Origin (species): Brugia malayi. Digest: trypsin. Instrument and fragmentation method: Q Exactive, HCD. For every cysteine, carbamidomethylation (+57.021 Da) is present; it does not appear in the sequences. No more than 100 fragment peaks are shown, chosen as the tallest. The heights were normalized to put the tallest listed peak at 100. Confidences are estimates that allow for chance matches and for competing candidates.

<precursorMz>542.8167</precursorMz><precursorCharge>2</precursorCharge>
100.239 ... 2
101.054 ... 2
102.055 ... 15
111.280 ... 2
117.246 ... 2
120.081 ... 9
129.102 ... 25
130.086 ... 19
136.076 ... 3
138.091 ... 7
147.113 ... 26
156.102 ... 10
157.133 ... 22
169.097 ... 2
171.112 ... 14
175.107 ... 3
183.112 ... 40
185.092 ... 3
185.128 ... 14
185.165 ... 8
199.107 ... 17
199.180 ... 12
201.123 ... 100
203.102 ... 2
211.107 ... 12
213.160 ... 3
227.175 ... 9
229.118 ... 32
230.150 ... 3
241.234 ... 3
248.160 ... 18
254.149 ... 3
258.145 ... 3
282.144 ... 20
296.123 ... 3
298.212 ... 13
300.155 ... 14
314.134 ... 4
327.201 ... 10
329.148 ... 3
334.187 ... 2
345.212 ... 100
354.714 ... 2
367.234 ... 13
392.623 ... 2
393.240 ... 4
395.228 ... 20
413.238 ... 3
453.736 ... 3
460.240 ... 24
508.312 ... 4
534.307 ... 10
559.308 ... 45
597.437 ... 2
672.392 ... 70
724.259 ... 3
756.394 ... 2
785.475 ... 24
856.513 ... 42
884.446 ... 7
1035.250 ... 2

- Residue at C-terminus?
  K, lysine.

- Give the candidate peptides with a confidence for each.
  EVALLVDPTK (high)

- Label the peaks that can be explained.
  102.055 a1; 129.102 y1-H2O; 130.086 y1-NH3; 147.113 y1; 157.133 internal-AL-CO; 171.112 internal-VA; 185.128 internal-AL; 185.165 internal-LV-CO; 199.107 internal-PT; 199.180 internal-LL-CO; 201.123 a2; 211.107 b2-H2O; 213.160 internal-LV; 227.175 internal-LL; 229.118 b2; 230.150 y2-H2O; 248.160 y2; 282.144 b3-H2O; 296.123 internal-DPT-H2O; 298.212 internal-ALL; 300.155 b3; 314.134 internal-DPT; 327.201 y3-H2O; 345.212 y3; 393.240 y7^2; 395.228 b4-H2O; 413.238 b4; 460.240 y4; 508.312 b5-H2O; 534.307 prec-NH3^2; 559.308 y5; 672.392 y6; 785.475 y7; 856.513 y8

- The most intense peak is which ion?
  The signal at m/z 201.123 is annotated a2: the first 2 residues (EV), charge 1+, minus CO.

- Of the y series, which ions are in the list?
  y1, y2, y3, y4, y5, y6, y7 and y8.

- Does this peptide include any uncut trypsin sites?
  No missed sites.